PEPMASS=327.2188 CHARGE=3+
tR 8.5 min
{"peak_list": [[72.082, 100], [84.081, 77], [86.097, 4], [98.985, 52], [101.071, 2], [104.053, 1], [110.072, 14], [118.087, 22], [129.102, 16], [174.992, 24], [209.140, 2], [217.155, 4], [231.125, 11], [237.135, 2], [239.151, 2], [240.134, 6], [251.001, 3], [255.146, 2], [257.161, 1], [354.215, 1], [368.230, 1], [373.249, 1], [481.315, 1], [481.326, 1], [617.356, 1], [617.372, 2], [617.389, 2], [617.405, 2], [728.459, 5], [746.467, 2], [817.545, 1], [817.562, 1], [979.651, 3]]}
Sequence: KQKIKHVV - near certain
Mods: none
Chemical formula: C45H82N14O10
Calculated mass: 978.6338 Da
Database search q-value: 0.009
Protein match: Hyaluronan mediated motility receptor (HMMR, O75330)
Position in protein: 635-642
Taxon: Homo sapiens
Observed mass: 978.635 Da
Stretches of unproven order: K1-Q2, K3-K5
Ion assignments:
  72.082 Imm-V
  84.081 Imm-K-NH3
  118.087 y1+
  110.072 Imm-H
  240.134 b2-NH3+
  217.155 y2+
  86.097 Imm-L/I
  746.467 b6-NH3+
  239.151 b2-H2O+
  209.140 internal-HV-CO
  237.135 internal-HV
  101.071 Imm-Q
  373.249 b6-H2O++
  354.215 y3+
  368.230 b3-NH3+
  481.315 b4-NH3+
  257.161 b2+

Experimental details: Biological source: Homo sapiens. Sample conditions: extract: MHC class I immunoprecipitated peptides. Note that the peptides were measured with no protease digestion. Analysis was carried out on orbitrap.